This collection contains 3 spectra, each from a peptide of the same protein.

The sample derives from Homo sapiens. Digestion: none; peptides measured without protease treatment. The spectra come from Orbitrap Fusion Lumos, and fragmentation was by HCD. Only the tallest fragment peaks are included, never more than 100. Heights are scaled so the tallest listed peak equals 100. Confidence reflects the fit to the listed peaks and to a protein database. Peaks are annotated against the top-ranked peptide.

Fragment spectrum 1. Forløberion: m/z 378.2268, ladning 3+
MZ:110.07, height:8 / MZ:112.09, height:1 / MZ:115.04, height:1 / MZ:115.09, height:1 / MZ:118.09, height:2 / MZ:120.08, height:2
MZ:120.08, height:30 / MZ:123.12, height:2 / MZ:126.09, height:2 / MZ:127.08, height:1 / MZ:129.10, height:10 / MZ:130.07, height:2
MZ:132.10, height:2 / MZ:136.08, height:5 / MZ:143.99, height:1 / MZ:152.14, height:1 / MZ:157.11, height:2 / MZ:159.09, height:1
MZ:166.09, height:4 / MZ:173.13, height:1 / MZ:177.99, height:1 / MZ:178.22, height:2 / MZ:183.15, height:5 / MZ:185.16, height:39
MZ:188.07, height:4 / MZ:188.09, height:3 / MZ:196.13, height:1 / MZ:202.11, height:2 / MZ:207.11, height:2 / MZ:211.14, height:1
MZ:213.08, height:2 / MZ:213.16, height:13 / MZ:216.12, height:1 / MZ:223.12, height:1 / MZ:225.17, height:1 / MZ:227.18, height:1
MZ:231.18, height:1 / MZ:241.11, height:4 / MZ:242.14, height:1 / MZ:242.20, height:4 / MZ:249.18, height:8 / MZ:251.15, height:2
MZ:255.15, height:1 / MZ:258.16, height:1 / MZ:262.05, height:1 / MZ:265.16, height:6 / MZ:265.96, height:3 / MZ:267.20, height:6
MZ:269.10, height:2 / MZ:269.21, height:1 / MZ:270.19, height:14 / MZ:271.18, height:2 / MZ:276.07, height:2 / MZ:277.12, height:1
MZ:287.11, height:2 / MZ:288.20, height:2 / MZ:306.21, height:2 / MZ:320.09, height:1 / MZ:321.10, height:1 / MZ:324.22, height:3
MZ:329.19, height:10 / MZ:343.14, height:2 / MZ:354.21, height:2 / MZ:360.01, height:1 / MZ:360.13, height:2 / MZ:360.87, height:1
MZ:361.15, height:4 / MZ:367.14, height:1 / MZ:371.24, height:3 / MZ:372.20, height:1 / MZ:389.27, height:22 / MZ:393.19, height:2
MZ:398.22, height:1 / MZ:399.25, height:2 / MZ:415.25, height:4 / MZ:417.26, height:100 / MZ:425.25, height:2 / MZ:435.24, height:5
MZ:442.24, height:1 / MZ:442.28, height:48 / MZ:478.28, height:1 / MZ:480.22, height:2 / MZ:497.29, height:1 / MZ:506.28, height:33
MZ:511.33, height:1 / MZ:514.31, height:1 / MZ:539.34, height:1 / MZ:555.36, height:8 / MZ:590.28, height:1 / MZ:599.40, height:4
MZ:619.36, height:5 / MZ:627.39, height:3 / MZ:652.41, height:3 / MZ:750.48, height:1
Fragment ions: 132.10 = y1 | 288.20 = y2 | 435.24 = y3 | 506.28 = y4 | 619.36 = y5 | 270.19 = b2 | 417.26 = b3 | 514.31 = b4 | 627.39 = b5 | 271.18 = y2-NH3 | 371.24 = y3-CH4SO | 442.28 = y4-CH4SO | 555.36 = y5-CH4SO | 652.41 = y6-CH4SO | 399.25 = b3-H2O | 497.29 = b4-NH3 | 242.20 = a2 | 389.27 = a3 | 599.40 = a5 | 183.15 = PI-CO internal | 211.14 = PI internal | 112.09 = imm(R-NH3) | 120.08 = imm(F)
Candidate: RLFPIAM(ox)RL
Confidence: 0.99
Also possible: nothing close

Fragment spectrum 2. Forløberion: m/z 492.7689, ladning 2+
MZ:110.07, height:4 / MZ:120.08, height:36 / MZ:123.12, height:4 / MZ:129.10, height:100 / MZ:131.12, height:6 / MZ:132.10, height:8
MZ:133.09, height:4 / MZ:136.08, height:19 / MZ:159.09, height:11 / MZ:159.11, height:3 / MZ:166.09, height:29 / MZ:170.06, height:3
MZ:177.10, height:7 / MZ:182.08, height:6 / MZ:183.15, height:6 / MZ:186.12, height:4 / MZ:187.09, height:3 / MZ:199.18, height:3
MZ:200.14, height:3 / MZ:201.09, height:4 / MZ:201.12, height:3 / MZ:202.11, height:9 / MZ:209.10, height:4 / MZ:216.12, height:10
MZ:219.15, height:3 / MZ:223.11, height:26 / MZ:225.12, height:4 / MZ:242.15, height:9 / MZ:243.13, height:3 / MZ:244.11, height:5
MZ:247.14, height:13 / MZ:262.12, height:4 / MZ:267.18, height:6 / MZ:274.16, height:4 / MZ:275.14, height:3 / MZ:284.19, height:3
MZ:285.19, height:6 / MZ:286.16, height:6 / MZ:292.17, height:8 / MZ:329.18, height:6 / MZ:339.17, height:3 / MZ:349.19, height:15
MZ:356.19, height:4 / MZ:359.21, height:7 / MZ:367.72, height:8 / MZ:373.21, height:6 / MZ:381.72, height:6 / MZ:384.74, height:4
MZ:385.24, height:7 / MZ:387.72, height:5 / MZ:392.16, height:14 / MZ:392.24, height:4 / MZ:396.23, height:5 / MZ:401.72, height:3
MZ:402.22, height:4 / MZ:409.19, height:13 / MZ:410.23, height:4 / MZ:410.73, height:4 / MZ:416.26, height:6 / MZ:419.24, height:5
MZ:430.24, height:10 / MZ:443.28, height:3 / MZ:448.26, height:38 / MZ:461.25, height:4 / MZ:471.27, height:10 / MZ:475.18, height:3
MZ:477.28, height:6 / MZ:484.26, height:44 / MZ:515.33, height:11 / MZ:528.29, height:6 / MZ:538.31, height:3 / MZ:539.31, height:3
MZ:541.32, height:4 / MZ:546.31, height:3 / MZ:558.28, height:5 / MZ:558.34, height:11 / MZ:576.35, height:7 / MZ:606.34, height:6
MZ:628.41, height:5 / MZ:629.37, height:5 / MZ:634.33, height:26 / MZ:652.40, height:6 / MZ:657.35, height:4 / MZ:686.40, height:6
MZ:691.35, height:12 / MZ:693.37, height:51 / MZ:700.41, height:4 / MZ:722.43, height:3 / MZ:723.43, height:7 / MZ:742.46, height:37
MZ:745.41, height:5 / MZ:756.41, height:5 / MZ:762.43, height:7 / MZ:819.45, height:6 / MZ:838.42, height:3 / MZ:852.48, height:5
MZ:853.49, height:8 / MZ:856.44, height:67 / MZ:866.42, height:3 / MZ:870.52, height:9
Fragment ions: 166.09 = y1 | 223.11 = y2 | 409.19 = y3 | 693.37 = y6 | 856.44 = y7 | 292.17 = b2 | 349.19 = b3 | 477.28 = b4 | 576.35 = b5 | 762.43 = b6 | 381.72 = b6++ | 819.45 = b7 | 410.23 = b7++ | 274.16 = b2-H2O | 275.14 = b2-NH3 | 558.34 = b5-H2O | 745.41 = b6-NH3 | 373.21 = b6-NH3++ | 401.72 = b7-NH3++ | 484.26 = precursor-NH3++ | 285.19 = GKV internal | 448.26 = YGKV internal | 471.27 = GKVW internal | 120.08 = imm(F) | 136.08 = imm(Y) | 159.09 = imm(W)
Candidate: KYGKVWGF
Confidence: 0.99
Also possible: nothing close

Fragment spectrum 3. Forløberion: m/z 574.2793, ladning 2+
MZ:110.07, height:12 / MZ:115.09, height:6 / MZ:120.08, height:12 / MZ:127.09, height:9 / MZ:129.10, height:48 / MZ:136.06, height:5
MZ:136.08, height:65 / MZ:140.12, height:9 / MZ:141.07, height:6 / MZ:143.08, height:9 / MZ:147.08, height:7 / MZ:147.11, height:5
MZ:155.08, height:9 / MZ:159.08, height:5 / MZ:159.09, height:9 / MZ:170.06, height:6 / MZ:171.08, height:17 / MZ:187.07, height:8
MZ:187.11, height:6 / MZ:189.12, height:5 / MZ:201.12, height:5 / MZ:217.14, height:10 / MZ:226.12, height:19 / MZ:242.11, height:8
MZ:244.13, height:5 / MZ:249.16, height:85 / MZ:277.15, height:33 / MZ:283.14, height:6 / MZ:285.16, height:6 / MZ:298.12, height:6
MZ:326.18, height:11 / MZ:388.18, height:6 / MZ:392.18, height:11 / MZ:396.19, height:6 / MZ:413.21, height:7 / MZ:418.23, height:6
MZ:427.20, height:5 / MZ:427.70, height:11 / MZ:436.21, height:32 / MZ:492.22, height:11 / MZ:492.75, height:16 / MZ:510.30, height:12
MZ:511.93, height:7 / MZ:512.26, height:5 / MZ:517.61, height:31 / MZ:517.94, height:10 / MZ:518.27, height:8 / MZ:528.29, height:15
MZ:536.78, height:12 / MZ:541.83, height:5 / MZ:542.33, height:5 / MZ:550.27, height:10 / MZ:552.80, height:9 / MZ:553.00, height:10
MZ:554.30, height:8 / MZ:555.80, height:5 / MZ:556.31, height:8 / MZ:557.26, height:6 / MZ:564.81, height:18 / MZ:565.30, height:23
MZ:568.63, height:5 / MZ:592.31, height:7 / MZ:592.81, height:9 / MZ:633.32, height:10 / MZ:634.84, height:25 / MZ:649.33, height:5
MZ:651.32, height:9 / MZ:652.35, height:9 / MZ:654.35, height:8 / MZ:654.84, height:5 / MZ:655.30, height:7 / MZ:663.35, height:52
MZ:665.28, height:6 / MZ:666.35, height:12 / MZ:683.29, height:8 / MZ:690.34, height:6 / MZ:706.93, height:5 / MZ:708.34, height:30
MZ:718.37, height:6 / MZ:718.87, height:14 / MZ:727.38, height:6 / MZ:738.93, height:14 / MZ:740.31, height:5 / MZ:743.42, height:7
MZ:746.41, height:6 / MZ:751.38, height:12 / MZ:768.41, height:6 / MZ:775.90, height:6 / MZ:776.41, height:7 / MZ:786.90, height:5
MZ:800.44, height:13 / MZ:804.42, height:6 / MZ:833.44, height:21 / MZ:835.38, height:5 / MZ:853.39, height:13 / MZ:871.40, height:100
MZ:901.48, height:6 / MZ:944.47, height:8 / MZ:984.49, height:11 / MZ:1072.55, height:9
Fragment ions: 189.12 = y2 | 326.18 = y3 | 413.21 = y4 | 550.27 = y5 | 651.32 = y6 | 708.34 = y7 | 871.40 = y8 | 436.21 = y8++ | 984.49 = y9 | 492.75 = y9++ | 277.15 = b2 | 690.34 = y7-H2O | 853.39 = y8-H2O | 427.20 = y8-H2O++ | 249.16 = a2 | 110.07 = imm(H) | 136.08 = imm(Y)
Candidate: YLYGTHSHGL
Confidence: 0.99
Also possible: nothing close

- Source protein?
  Cytochrome P450 3A4 (CYP3A4, P08684).

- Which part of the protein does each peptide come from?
  YLYGTHSHGL (23-32), KYGKVWGF (67-74), RLFPIAMRL (365-373).

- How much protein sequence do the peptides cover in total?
  A total of 27 of 503 residues (5%).